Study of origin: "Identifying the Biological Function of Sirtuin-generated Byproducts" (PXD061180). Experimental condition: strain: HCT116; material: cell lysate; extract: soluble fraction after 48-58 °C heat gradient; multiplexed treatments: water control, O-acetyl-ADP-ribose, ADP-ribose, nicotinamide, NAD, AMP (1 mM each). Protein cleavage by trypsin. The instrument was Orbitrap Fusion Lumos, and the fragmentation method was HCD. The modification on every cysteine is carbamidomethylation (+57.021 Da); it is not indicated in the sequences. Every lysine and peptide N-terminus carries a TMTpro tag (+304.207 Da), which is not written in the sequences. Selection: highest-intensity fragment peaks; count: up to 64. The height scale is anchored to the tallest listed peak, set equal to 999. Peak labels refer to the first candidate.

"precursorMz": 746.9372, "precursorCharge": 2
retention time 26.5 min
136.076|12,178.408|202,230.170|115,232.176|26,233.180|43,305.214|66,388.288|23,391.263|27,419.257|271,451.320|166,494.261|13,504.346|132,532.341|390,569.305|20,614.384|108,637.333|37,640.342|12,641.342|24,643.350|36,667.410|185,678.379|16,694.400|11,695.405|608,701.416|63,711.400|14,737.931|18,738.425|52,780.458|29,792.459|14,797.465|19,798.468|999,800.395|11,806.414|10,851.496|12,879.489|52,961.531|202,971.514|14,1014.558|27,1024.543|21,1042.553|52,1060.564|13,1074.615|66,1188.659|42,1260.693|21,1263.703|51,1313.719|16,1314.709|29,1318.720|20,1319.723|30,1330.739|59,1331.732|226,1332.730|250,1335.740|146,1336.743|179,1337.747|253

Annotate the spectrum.
451.32	y1
614.38	y2
701.42	y3
798.47	y4
961.53	y5
1074.62	y6
419.26	b1
532.34	b2
695.41	b3
792.46	b4
879.49	b5
1042.55	b6
780.46	y4-H2O
678.38	b3-NH3
1024.54	b6-H2O
391.26	a1
504.35	a2
667.41	a3
851.50	a5
1014.56	a6
737.93	prec-H2O++
738.43	prec-NH3++
136.08	imm. Y
305.21	cleaved tag

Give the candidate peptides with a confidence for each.
NLYPSYK (0.99)